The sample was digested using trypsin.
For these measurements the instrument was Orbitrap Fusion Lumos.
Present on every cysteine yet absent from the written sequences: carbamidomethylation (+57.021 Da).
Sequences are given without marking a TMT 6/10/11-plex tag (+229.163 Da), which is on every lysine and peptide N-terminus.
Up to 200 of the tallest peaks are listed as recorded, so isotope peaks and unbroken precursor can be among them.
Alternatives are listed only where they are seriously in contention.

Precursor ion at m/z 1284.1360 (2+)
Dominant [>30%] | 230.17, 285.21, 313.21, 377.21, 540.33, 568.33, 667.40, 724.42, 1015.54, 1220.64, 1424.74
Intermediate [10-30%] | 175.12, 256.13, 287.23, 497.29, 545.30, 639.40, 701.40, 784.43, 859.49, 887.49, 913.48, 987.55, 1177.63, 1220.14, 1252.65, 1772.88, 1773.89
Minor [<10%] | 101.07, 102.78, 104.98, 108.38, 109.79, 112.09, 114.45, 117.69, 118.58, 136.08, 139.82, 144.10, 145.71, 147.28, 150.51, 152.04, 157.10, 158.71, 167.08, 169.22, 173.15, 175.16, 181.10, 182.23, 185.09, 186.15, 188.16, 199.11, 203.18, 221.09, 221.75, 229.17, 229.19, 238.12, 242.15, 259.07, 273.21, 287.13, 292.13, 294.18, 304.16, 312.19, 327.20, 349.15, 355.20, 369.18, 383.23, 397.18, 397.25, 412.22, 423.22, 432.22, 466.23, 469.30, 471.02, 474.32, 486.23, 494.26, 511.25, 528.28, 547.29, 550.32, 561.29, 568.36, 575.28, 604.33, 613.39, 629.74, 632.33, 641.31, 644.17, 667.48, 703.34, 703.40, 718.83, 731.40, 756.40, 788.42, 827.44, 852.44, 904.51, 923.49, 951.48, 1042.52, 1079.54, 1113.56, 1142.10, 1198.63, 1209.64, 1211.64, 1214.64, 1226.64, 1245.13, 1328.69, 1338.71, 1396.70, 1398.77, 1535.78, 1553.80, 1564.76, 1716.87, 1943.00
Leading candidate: M[Oxidation]PSAVGYQPTLAEEM[Oxidation]GVLQER
Confidence: strong
Modified residues: oxidation on M1 and oxidation on M15 | Mass error: -1.4 ppm | Explained intensity: 47% | Bonds covered: 12 of 20 | Order taken from the database: P2-S3, P9-M15, G16-V17
Assigned peaks:
mz,ion
101.07,immonium Q
112.09,immonium R-NH3
136.08,immonium Y
175.12,y1
230.17,whole tag
287.13,y2-NH3
304.16,y2
377.21,b1
432.22,y3
497.29,b3-CH4SO
528.28,y4-NH3
545.30,y4
561.29,b3
568.33,b4-CH4SO
604.33,a4
632.33,b4
667.40,b5-CH4SO
701.40,y6
703.40,a5
724.42,b6-CH4SO
731.40,b5
784.43,y7-CH4SO
788.42,b6
887.49,b7-CH4SO
913.48,y8-CH4SO
923.49,a7
951.48,b7
1015.54,b8-CH4SO
1042.52,y9-CH4SO
1079.54,b8
1113.56,y10-CH4SO
1226.64,y11-CH4SO
1424.74,y13-CH4SO
1772.88,y16-CH4SO
1943.00,y18-CH4SO